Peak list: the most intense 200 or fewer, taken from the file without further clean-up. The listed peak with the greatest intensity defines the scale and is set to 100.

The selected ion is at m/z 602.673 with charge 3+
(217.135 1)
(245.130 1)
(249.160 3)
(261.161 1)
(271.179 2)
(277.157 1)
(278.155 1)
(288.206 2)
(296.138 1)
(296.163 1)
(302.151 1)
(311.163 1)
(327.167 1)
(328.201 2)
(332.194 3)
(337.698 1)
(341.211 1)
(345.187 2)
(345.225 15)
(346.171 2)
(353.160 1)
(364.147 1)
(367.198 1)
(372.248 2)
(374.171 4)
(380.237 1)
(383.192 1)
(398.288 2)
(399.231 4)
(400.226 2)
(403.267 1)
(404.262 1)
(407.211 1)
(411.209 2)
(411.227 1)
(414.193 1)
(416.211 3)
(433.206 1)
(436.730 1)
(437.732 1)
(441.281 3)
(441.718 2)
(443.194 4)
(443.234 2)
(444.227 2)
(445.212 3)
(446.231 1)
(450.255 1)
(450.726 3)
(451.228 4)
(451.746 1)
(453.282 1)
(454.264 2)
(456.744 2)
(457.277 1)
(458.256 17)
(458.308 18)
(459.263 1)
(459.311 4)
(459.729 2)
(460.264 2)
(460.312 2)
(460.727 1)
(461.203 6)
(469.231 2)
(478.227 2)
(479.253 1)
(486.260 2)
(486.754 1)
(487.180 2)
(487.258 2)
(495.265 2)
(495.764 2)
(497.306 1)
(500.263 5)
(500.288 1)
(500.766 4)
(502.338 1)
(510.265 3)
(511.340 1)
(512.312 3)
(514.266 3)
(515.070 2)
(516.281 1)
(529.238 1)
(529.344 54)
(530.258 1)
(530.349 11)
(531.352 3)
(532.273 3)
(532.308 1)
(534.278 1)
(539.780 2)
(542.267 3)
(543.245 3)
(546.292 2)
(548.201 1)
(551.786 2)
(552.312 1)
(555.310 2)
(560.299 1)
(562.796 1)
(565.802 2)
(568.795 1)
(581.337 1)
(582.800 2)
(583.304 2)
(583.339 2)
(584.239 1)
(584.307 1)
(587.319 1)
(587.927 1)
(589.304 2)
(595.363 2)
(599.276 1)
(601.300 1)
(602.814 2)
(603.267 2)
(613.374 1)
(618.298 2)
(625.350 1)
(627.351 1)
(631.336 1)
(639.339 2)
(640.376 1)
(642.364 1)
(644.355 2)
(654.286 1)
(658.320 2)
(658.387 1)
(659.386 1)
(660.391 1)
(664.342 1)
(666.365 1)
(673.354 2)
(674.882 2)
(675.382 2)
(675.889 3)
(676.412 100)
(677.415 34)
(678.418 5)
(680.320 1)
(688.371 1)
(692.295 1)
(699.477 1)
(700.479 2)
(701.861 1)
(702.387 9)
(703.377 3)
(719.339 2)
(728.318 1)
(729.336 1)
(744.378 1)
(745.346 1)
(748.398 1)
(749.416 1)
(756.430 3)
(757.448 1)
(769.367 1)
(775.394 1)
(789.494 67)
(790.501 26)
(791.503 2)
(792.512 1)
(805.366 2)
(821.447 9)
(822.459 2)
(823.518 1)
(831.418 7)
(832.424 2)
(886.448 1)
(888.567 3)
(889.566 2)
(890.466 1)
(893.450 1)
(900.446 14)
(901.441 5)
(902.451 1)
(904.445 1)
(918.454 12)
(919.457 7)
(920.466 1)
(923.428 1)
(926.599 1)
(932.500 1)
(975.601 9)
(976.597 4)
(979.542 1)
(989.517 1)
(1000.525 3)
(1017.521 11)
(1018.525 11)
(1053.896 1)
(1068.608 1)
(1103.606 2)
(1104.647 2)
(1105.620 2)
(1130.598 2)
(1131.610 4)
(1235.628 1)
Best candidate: SKEIPFESVLFALGIR
Assignment confidence: 0.99
PTMs: none
Matched intensity: 68%
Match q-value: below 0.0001
From protein: DNA ligase (ligA, A0ABY0LRL3)
Residues the ladder does not order: S1-I4, I15-R16
Marked peaks: y2-17 (271.18); b5^2 (278.16); y2 (288.21); b3-18 (327.17); y3-17 (328.20); int LFA (332.19); y3 (345.23); int FES (364.15); int PFE (374.17); b7-18^2 (407.21); b7^2 (416.21); y4-17 (441.28); b8-18^2 (450.73); b4 (458.26); y4 (458.31); b4 isotope (459.26); y4 isotope (459.31); b8^2 (459.73); y4 2nd isotope (460.31); int PFES (461.20); b9-18^2 (500.26); b9-18^2 isotope (500.77); y5-17 (512.31); y5 (529.34); y5 isotope (530.35); y5 2nd isotope (531.35); b5 (555.31); b10^2 (565.80); b11^2 (639.34); y12-17^2 (666.37); int PFESVL (673.35); y12^2 (674.88); y12^2 isotope (675.38); y12^2 2nd isotope (675.89); y6 (676.41); y6 isotope (677.42); y6 2nd isotope (678.42); b6 (702.39); y7 (789.49); y7 isotope (790.50); y7 2nd isotope (791.50); y7 3rd isotope (792.51); b7 (831.42); b7 isotope (832.42); y8 (888.57); y8 isotope (889.57); b8-18 (900.45); b8 (918.45); b8 isotope (919.46); b8 2nd isotope (920.47); y9 (975.60); y9 isotope (976.60); b9 (1017.52); b9 isotope (1018.53); y10 (1104.65); b10 (1130.60)

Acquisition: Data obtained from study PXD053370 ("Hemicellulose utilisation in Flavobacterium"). Taxon: Flavobacterium sp. F52. Experimental condition: strain: DSM2064 (UW101); material: whole cells; medium: minimal A medium with glucose. Proteolytic enzyme: trypsin. The spectra were recorded on Orbitrap Fusion.